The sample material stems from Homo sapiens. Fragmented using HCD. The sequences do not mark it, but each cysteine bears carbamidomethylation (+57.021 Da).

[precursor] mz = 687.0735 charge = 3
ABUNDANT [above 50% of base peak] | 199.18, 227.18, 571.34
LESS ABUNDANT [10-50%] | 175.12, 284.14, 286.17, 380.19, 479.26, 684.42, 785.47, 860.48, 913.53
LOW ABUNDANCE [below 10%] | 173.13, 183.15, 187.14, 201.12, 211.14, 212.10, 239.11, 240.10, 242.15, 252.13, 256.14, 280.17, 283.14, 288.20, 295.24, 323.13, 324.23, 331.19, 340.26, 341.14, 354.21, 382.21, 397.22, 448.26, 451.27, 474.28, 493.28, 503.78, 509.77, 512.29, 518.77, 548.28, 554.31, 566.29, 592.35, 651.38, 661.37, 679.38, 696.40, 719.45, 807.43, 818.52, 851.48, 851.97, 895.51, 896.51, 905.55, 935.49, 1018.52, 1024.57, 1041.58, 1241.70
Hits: {"LLLPPGQVSLQQTLPWLR": "firm, 99%"}
Mods: none
Formula: C97H159N25O24
Calculated monoisotopic mass: 2058.1990 Da
Cleavages seen: 13 of 17
Taxon: Homo sapiens
Order taken from the database: P4-Q7
Peak annotations: internal SL-CO 173.13, y1 175.12, internal LP-CO 183.15, a2 199.18, internal SL 201.12, internal LP 211.14, b2 227.18, internal LQ 242.15, internal PPG 252.13, internal PW-CO 256.14, internal PGQ 283.14, internal PW 284.14, y4++ 286.17, y2 288.20, internal LLP 324.23, b3 340.26, internal PPGQ 380.19, internal PGQV 382.21, internal LPW 397.22, y7-H2O++ 448.26, y3 474.28, internal PPGQV 479.26, y8-H2O++ 512.29, y4-NH3 554.31, internal PPGQVS 566.29, y4 571.34, y5 684.42, b7 719.45, y6 785.47, b8 818.52, y15-H2O++ 851.48, y15-NH3++ 851.97, y15++ 860.48, y7-H2O 895.51, y7-NH3 896.51, b9 905.55, y7 913.53, y8-NH3 1024.57, y8 1041.58, y10 1241.70